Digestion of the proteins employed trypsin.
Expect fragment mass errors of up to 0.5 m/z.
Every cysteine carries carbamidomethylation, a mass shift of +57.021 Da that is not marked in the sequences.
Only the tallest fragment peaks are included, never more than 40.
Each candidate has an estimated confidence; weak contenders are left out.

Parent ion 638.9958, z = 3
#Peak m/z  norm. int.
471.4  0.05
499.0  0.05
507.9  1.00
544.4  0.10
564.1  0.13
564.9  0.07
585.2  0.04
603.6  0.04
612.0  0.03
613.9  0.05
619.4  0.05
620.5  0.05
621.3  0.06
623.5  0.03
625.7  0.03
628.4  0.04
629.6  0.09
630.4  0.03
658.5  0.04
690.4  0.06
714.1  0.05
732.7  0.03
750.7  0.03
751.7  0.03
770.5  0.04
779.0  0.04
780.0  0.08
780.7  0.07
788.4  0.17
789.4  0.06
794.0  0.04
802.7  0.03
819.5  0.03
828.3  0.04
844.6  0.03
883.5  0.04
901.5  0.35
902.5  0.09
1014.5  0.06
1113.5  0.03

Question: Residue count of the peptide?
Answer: Its length is 18 residues.

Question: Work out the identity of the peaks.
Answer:
* 544.4 = y6
* 1014.5 = y10
* 507.9 = y10++
* 788.4 = b7
* 901.5 = b8 +I
* 629.6 = b11++ +PQM
* 883.5 = b8-H2O
* 564.1 = b10++ or y11++
* 902.5 = b8 M+1

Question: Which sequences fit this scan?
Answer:
1. FLDIADLIPQMNPGGTGR | 0.99